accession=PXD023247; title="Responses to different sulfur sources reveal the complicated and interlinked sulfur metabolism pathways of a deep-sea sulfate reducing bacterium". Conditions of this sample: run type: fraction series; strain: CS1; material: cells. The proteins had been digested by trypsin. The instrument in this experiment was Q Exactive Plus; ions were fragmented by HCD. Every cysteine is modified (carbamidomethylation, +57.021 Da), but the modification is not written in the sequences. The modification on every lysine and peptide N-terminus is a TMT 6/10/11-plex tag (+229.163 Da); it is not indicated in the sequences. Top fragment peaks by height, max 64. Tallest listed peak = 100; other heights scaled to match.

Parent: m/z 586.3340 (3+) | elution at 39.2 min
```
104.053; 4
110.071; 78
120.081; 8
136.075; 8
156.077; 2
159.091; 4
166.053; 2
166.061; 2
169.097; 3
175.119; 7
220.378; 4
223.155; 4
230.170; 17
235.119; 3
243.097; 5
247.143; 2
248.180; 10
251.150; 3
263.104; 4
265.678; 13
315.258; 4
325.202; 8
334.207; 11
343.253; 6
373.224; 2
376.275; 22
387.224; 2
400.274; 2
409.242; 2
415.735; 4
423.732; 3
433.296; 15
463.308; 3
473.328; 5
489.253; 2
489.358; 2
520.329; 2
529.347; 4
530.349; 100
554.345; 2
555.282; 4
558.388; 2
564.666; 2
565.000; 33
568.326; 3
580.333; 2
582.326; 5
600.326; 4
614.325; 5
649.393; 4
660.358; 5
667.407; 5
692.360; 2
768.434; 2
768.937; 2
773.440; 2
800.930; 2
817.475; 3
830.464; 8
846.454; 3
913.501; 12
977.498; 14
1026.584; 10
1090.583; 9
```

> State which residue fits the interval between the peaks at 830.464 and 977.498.
The spacing comes out at 147.034. That corresponds to methionine (M) with oxidation, residue mass 147.035.

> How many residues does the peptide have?
Residues: 12.

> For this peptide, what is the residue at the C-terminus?
Lysine, symbol K.

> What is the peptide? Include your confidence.
IGMELGM(+15.99)IHPGK
How sure: 0.99

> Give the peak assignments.
530.349 y3; 110.071 immonium H; 565.000 precursor-CH4SO^3; 376.275 y1; 230.170 intact tag; 433.296 y2; 977.498 b7; 265.678 y3^2; 913.501 b7-CH4SO; 334.207 y4^2; 1026.584 b8-CH4SO; 1090.583 b8; 830.464 b6; 343.253 b1; 667.407 y4; 614.325 b9^2; 660.358 b4; 649.393 y4-H2O; 315.258 a1; 223.155 internal IH-CO; 104.053 immonium M; 235.119 internal HP; 251.150 internal IH; 773.440 b5; 580.333 precursor-H2O^3; 400.274 b2

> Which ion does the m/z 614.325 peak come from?
For m/z 614.325, the assignment is b9^2: the first 9 residues (IGMELGMIH), charge 2+.

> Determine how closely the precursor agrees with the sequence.
The theoretical m/z is 586.3333, which gives an error of +1.2 ppm.

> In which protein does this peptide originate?
Peroxiredoxin (DQK91_00535, A0A6P1ZPG7), residues 108 to 119.

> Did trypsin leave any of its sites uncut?
There are none.